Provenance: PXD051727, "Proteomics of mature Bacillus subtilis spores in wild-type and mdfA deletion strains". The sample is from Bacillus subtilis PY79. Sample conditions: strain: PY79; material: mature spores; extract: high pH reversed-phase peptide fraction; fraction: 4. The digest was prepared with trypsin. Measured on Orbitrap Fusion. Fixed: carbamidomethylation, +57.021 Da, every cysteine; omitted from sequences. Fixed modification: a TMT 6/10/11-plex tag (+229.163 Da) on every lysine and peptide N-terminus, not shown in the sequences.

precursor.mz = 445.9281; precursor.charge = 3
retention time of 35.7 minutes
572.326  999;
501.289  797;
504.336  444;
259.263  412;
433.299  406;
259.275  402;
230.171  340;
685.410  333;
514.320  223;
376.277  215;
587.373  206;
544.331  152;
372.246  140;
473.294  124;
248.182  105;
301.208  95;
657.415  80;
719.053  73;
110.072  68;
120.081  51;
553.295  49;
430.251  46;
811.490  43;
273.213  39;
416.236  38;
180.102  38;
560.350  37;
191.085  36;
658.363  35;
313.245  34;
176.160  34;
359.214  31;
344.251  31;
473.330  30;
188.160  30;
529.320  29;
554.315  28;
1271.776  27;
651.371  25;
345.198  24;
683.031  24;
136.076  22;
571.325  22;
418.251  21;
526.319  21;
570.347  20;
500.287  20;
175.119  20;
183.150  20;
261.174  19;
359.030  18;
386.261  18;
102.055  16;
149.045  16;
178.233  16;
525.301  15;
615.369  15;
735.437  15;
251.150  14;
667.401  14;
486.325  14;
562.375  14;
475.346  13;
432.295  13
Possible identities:
#1 AAEALM(+15.99)AGK (confidence 99%)
Mods: oxidation on M6; Error: -0.7 ppm; Share of listed intensity explained: 67%; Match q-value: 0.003; From protein: Putative lipid kinase BmrU (bmrU, P39074); Neutral mass: 1334.762 Da; Residues whose order the peaks leave open: none
Fragment assignments: 376.277 [y(1) +K], 433.299 [y(2) +G], 504.336 [y(3) +A], 651.371 [y(4) +M(+15.99)], 418.251 [y(6)²⁺ +AL], 301.208 [b(1) +A], 372.246 [b(2) +A], 501.289 [b(3) +E], 572.326 [b(4) +A], 685.410 [b(5) +L], 486.325 [y(3)-H2O], 587.373 [y(4)-CH4SO], 554.315 [b(4)-H2O], 667.401 [b(5)-H2O], 273.213 [a(1)], 344.251 [a(2)], 473.294 [a(3)], 544.331 [a(4)], 657.415 [a(5)], 102.055 [imm. E], 230.171 [intact tag]